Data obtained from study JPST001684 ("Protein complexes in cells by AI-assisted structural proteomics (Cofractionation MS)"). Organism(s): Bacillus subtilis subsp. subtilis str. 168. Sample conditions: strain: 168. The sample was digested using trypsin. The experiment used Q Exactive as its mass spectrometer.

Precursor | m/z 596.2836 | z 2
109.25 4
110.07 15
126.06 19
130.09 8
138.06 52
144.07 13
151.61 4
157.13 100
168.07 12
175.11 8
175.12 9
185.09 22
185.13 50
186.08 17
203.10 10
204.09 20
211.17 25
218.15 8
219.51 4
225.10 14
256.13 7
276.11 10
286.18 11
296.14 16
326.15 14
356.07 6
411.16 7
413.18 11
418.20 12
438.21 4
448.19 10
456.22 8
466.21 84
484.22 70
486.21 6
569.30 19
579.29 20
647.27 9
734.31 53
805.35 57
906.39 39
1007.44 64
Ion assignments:
- y_1 +R, 175.12
- y_3 +QD, 418.20
- y_5 +ND, 647.27
- y_6 +S, 734.31
- y_7 +A, 805.35
- y_8 +T, 906.39
- y_9 +T, 1007.44
- b_2 +AI, 185.13
- b_3 +T, 286.18
- a_2, 157.13
- internal TT-CO, 175.11
- internal TT-H2O, 185.09
- internal TT, 203.10
Ranked matches:
#1 AITTASNDQDR	near certain
PTMs: none | Chemical formula: C46H78N16O21 | Precursor mass error: -0.1 ppm | Explained intensity: 47% | Cleavages seen: 7 of 10 | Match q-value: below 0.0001 | Protein: SPbeta prophage-derived pesticidal crystal protein-like YokG (yokG, O32000) | Precursor neutral mass: 1190.553 Da | Order not shown by the fragments: A1-I2, N7-D8, Q9-D10